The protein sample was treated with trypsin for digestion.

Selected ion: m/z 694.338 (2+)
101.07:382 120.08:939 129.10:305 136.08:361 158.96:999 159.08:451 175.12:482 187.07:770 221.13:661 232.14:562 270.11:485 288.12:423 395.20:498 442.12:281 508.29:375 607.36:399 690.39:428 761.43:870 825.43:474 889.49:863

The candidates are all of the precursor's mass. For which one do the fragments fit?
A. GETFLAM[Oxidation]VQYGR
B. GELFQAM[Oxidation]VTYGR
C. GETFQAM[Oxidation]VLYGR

C. Matched b and y ions by option: 5 for A, 4 for B and 8 for C.

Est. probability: 0.99
Fragment assignments:
101.07	imm Q
120.08	imm F
136.08	imm Y
159.08	a2
175.12	y1
187.07	b2
232.14	y2
270.11	b3-H2O
288.12	b3
395.20	y3
508.29	y4
607.36	y5
690.39	y6-CH4SO
761.43	y7-CH4SO
825.43	y7
889.49	y8-CH4SO